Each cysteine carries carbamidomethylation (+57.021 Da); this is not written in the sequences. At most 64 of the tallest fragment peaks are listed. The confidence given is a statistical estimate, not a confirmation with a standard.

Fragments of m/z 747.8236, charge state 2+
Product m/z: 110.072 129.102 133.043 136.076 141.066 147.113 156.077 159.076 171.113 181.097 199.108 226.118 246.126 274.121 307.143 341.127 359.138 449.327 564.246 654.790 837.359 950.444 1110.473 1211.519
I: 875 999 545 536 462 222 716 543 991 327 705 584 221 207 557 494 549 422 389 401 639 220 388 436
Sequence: GEPTCLCIEQCK (confident, 99%)
PTMs: only the fixed ones | Theoretical neutral mass: 1493.6313 Da | Mass error: +0.9 ppm | Bond coverage: 8 of 11 | Organism: Equus caballus | Neutral mass: 1493.633 Da | Residues whose order the peaks leave open: G1-E2, C7-I8, E9-Q10
Peak annotations: y1-H2O (129.102); y6 (837.359); y2 (307.143); int. PTC (359.138); C(cam) immonium (133.043); a2 (159.076); int. PTC-H2O (341.127); y9 (1211.519); y10 2+ (654.790); y4 (564.246); y8 (1110.473); y1 (147.113); y7 (950.444)

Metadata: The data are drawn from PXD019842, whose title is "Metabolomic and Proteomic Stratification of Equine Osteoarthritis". The sample was prepared from Equus caballus. Experimental condition: material: synovial fluid; extract: ProteoMiner depleted. The peptides result from digestion with trypsin. For these measurements the instrument was Q Exactive.